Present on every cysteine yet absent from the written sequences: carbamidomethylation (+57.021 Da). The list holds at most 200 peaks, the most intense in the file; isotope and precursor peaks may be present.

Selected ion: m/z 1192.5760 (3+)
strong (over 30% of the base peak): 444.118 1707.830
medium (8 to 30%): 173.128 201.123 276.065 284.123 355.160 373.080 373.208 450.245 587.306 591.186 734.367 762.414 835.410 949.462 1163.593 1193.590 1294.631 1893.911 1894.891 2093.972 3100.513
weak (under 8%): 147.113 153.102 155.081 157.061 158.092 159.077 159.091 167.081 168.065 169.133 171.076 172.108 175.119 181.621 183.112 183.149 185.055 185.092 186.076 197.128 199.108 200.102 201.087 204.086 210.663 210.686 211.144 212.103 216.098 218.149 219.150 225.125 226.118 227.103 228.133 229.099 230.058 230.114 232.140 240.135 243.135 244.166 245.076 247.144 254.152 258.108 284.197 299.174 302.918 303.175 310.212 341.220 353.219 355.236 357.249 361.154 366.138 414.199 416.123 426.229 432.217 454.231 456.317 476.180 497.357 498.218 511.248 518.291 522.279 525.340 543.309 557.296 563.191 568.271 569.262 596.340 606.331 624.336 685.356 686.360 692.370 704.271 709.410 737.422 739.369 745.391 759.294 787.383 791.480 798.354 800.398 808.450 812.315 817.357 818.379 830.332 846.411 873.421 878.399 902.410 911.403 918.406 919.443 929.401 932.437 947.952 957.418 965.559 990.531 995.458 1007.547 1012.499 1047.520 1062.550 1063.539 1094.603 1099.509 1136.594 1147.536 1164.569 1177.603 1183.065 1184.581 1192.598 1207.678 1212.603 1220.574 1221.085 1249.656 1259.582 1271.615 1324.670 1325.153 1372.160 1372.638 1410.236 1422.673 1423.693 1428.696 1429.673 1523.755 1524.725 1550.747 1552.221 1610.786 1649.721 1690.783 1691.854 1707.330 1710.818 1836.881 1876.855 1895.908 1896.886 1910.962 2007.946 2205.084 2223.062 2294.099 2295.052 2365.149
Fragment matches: int(PG) (155.08); y1-NH3 (158.09); int(PS-H2O) (167.08); int(AQ-CO) (172.11); a2 (173.13); y1 (175.12); b2-H2O (183.11); int(PS) (185.09); int(EP-CO) (199.11); int(AQ) (200.10); int(EA) (201.09); b2 (201.12); int(TQ-H2O) (212.10); int(QS) (216.10); int(EP) (227.10); int(LN) (228.13); int(TQ) (230.11); y2 (232.14); int(GEA) (258.11); int(CD) (276.07); int(PGE) (284.12); int(GLL) (284.20); y3 (303.18); int(AVGL) (341.22); int(PGEA) (355.16); int(GLLA) (355.24); b3 (361.15); int(PSTQ) (414.20); y4 (450.25); int(PGEAV) (454.23); b4 (476.18); int(PGEAVG) (511.25); y5 (587.31); y6 (734.37); b7 (759.29); b8-H2O (812.32); y7-NH3 (818.38); b8 (830.33); y7 (835.41); b9-H2O (911.40); b9 (929.40); y8-NH3 (932.44); y8 (949.46); y18-NH3++ (995.46); y19++ (1047.52); y9 (1062.55); b11 (1099.51); y10 (1163.59); b12 (1212.60); y11 (1294.63); y12 (1422.67); y13 (1523.76); y14 (1610.79); y15-NH3 (1690.78); y15 (1707.83); y16 (1836.88); y17-NH3 (1876.86); y17 (1893.91); y19 (2093.97); y30 (3100.51)
Assignment: SLCDPGEAVGLLAAQSIGEPSTQMTLNTFHFAGR (firm, 99%)
Modifications: only the fixed ones
Formula: C154H243N43O51S2
Error: -3.4 ppm
Bond coverage: 26 of 33
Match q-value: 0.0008
Precursor neutral mass: 3574.706 Da
Residues the ladder does not order: S1-L2, P5-E7, G10-L11, A13-Q15, S16-I17

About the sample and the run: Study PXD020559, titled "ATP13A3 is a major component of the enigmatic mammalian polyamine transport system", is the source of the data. The material is from Cricetulus griseus. The study asks why mutant Chinese hamster ovary cells (CHO-MG) take up less polyamine and resist the polyamine synthesis inhibitor MGBG. Label-free membrane proteomics compared four biological replicates each of wild-type CHO and CHO-MG cells, alongside genome sequencing and knockdown or complementation of ATP13A3. Recorded for this sample: strain: CHO cells; material: cells; extract: membrane fraction. Protease for the digest: trypsin. Instrument: Q Exactive HF. Fragment m/z values are singly charged equivalents where a charge could be assigned, and as recorded otherwise.